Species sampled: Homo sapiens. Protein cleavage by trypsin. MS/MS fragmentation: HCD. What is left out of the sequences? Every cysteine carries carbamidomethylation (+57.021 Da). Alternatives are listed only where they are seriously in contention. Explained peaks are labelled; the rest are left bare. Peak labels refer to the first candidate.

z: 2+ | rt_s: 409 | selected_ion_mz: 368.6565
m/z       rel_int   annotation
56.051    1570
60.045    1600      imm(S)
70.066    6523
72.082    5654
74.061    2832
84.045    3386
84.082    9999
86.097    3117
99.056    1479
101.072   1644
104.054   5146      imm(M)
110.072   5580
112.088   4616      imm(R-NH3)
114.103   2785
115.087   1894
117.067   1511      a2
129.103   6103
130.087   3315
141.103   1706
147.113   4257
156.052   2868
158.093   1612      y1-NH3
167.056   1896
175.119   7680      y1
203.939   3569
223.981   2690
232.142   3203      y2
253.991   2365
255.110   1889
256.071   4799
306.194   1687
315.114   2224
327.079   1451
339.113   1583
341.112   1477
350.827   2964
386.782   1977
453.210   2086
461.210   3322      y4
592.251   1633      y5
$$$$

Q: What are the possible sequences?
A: GSMNDGR
Estimated confidence: 0.95

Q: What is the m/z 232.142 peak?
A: Ion: y2. m/z: 232.142. Corresponds to the last 2 residues (GR), charge 1+.

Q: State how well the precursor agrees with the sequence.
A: The calculated m/z is 368.6558, so the error is +2.0 ppm.